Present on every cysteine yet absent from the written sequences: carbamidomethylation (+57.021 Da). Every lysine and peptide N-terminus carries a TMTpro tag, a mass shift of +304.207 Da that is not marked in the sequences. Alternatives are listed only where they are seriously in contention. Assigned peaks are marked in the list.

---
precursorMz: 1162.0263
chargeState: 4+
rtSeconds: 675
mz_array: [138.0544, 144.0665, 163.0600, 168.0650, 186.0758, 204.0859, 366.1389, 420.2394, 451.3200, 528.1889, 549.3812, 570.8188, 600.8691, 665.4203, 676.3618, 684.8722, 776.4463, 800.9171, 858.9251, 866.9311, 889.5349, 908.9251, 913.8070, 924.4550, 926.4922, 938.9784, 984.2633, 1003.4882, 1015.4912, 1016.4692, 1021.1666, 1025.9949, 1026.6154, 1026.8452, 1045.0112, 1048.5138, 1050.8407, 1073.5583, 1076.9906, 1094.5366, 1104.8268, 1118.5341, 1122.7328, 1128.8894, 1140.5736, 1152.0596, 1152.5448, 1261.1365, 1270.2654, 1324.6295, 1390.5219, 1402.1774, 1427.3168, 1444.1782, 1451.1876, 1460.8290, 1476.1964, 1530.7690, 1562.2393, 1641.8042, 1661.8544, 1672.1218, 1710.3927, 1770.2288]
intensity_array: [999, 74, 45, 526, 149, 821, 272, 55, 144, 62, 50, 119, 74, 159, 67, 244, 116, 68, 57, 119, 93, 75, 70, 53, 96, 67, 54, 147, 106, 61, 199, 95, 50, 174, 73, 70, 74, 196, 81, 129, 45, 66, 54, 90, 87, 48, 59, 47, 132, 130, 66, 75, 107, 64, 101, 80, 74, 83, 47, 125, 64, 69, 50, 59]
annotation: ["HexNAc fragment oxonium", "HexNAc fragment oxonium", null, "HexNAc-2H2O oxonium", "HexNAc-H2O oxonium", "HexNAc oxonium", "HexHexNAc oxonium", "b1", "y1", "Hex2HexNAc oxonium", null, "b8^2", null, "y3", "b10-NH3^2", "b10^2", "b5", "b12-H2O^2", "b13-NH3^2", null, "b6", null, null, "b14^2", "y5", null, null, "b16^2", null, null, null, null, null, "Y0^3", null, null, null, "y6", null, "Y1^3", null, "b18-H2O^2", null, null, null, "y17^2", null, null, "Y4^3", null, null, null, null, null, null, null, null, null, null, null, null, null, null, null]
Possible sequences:
* DGSIVIHNLDYSDNGTFTCDVK carrying about 1566 Da of N-glycan of unsettled composition, taking the precursor as the M+1 isotope peak (probable, 90%)

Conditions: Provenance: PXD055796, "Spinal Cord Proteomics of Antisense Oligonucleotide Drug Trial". Sample source (organism): Homo sapiens. The sample: run type: fraction series; material: spinal cord tissue; extract: high-pH reversed-phase peptide fraction; fraction: 56. The protease used was trypsin. Fragmentation by HCD; spectra measured on Orbitrap Astral.